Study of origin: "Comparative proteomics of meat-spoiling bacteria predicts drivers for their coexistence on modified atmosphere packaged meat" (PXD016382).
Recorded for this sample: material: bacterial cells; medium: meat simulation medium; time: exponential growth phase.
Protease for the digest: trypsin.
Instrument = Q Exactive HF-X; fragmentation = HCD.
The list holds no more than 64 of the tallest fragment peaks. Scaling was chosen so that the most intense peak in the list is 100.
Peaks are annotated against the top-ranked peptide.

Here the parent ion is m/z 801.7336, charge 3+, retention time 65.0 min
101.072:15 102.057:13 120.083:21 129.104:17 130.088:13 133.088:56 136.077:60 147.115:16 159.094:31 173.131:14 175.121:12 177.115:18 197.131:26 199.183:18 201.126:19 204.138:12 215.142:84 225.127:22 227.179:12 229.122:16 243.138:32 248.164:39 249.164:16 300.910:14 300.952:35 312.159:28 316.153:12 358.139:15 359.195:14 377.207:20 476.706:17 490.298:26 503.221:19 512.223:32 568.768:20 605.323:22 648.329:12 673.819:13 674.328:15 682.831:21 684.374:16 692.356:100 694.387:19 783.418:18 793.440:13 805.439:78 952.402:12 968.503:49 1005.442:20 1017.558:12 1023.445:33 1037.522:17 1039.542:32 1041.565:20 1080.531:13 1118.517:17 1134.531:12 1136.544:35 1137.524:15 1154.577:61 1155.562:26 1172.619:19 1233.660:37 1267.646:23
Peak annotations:
m/z 101.072: imm. Q
m/z 102.057: a1
m/z 129.104: y1-H2O
m/z 130.088: y1-NH3
m/z 136.077: imm. Y
m/z 147.115: y1
m/z 173.131: int(LS-CO)
m/z 199.183: int(LI-CO)
m/z 201.126: int(LS)
m/z 215.142: a2
m/z 225.127: b2-H2O
m/z 227.179: int(LI)
m/z 229.122: int(ID)
m/z 243.138: b2
m/z 248.164: y2
m/z 312.159: b3-H2O
m/z 316.153: int(ISD)
m/z 359.195: y3-H2O
m/z 377.207: y3
m/z 490.298: y4
m/z 605.323: y5
m/z 692.356: y6
m/z 805.439: y7
m/z 952.402: b8
m/z 968.503: y8
m/z 1005.442: b9-H2O
m/z 1023.445: b9
m/z 1037.522: y18++
m/z 1039.542: y9
m/z 1118.517: b10-H2O
m/z 1136.544: b10
m/z 1154.577: y10
m/z 1267.646: y11
Putative peptide: ELSLNDQQALIDAYISDLETK and an aluminium ion in place of three protons (+23.958 Da), position not fixed by the fragments (good, 90%)
Measured neutral mass: 2402.179 Da